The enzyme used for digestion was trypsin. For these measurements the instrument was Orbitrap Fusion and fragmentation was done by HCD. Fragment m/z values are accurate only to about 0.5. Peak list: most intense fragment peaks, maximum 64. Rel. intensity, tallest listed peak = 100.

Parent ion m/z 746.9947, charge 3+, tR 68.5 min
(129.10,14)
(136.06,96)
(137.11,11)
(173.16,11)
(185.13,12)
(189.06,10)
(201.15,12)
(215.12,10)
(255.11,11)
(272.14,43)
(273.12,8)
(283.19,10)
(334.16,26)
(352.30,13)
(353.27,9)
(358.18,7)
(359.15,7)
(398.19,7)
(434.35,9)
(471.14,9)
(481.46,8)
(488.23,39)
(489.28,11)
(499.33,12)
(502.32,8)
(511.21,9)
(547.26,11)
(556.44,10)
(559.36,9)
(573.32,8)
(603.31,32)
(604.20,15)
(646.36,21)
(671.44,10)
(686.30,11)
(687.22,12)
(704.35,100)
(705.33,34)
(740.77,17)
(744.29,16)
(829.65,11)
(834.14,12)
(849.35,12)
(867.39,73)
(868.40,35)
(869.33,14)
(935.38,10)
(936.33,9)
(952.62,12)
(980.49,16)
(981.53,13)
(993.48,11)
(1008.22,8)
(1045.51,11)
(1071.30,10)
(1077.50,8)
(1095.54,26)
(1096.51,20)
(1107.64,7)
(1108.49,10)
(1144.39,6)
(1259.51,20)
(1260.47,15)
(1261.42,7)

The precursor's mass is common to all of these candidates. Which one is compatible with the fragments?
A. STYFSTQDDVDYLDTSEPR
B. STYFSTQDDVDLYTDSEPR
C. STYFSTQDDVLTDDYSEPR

Choice B, STYFSTQDDVDLYTDSEPR. A count of matched b and y ions gives 13 for A, 16 for B and 10 for C.

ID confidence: 99%
Ion assignments: y2+ (272.14); y3++ (201.15); y4+ (488.23); y5+ (603.31); y6+ (704.35); y7+ (867.39); y7++ (434.35); y8+ (980.49); y9+ (1095.54); b2+ (189.06); b3+ (352.30); b4+ (499.33); b9+ (1045.51); b10+ (1144.39); b11+ (1259.51); y6-H2O+ (686.30); y7-H2O+ (849.35); y9-H2O+ (1077.50); y11-H2O++ (646.36); b3-H2O+ (334.16); imm. Y (136.06); y4+ M+1 (489.28); y5+ M+1 (604.20); y6+ M+1 (705.33); y7+ M+1 (868.40); y9+ M+1 (1096.51); b11+ M+1 (1260.47)